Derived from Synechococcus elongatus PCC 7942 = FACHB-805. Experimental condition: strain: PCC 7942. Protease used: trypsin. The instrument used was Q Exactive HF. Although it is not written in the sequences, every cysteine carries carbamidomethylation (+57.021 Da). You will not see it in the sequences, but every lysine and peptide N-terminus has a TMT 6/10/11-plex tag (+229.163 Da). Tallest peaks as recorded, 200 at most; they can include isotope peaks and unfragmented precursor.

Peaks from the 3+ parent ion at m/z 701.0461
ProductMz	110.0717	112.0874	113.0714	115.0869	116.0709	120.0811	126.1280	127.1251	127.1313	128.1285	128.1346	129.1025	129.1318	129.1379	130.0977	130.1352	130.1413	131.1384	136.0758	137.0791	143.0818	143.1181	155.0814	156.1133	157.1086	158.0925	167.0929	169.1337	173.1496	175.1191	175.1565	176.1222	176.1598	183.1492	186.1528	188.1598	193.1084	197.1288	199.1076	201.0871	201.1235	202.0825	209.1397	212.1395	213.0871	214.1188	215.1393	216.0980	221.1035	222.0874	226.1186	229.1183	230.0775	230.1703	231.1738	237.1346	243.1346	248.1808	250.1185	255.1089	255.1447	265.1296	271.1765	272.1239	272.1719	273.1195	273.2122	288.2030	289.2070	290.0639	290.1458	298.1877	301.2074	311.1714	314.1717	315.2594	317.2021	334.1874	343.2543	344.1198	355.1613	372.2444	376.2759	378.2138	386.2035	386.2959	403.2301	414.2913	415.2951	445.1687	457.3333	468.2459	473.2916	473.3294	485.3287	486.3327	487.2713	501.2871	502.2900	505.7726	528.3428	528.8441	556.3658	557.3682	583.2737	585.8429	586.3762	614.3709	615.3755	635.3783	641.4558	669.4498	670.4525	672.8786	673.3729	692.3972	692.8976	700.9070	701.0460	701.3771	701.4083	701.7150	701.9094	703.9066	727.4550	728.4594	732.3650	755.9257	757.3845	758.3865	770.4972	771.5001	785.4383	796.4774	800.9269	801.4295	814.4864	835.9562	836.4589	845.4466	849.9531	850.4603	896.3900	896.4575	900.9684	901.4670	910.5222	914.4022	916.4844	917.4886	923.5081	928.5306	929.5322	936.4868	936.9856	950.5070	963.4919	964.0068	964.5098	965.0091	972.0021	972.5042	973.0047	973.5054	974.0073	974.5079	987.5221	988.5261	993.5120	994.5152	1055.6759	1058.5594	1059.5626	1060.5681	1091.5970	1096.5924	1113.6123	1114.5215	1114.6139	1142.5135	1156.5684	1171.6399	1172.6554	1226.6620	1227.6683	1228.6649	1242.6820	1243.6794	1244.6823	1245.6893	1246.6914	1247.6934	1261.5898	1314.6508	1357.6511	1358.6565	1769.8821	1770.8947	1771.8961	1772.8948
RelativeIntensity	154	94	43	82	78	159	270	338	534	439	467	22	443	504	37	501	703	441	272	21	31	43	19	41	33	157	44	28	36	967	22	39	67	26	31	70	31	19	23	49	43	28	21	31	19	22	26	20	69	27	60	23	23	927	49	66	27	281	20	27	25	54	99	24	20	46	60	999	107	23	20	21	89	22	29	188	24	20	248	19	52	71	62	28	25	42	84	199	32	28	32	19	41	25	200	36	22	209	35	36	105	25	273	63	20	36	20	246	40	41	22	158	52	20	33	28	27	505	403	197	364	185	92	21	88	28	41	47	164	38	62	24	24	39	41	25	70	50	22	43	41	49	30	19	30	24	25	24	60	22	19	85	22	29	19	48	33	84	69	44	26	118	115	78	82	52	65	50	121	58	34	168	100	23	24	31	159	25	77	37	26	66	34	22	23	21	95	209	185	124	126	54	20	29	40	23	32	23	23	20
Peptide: AAELLSNYPRPQEIDR, confident, 99%
Mods: only the fixed ones; Formula: C89[13C]4H150N25[15N]O29; Theoretical neutral mass: 2100.1167 Da; Bond coverage: 13 of 15; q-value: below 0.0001; Protein's organism: Synechococcus elongatus; Neutral mass: 2100.116 Da
Annotation: R-NH3 immonium at 112.0874; reporter at 126.1280; reporter at 127.1251; reporter at 127.1313; reporter at 128.1285; reporter at 128.1346; reporter at 129.1318; reporter at 129.1379; reporter at 130.1352; reporter at 130.1413; reporter at 131.1384; Y immonium at 136.0758; Y immonium isotope at 137.0791; y1-H2O at 157.1086; y1-NH3 at 158.0925; y1 at 175.1191; y1 isotope at 176.1222; tag ion at 230.1703; tag ion isotope at 231.1738; y2-NH3 at 273.1195; a1 at 273.2122; y2 at 290.1458; b1 at 301.2074; int. AEL at 314.1717; int. PQE at 355.1613; b2 at 372.2444; y3-NH3 at 386.2035; y3 at 403.2301; int. PQEI at 468.2459; a3 at 473.2916; b3 at 501.2871; b3 isotope at 502.2900; y8^2 at 505.7726; int. PQEID at 583.2737; a4 at 586.3762; b4 at 614.3709; b4 isotope at 615.3755; b10^2 at 672.8786; parent^3 at 701.0460; parent^3 isotope at 701.3771; parent^3 2nd isotope at 701.7150; b5 at 727.4550; b5 isotope at 728.4594; y6 at 757.3845; y6 isotope at 758.3865; b12^2 at 785.4383; b6-H2O at 796.4774; y13^2 at 800.9269; y13^2 isotope at 801.4295; b6 at 814.4864; b13^2 at 849.9531; b13^2 isotope at 850.4603; y7-NH3 at 896.4575; y15^2 at 900.9684; y15^2 isotope at 901.4670; b7-H2O at 910.5222; b7 at 928.5306; b7 isotope at 929.5322; b15^2 at 964.0068; b15^2 isotope at 964.5098; b15^2 2nd isotope at 965.0091; y8-NH3 at 993.5120; y8-NH3 isotope at 994.5152; b8 at 1091.5970; y9-NH3 at 1156.5684; y11-NH3 at 1357.6511; y11-NH3 isotope at 1358.6565
Probable co-eluting peptide: LAAALTNNDLR [z=2] - y2 at 288.2030; b2 at 414.2913; b3 at 485.3287; b4 at 556.3658; b5 at 669.4498; y6 at 732.3650; b6 at 770.4972; y7 at 845.4466; y8 at 916.4844; y9 at 987.5221; y10 at 1058.5594; b9 at 1113.6123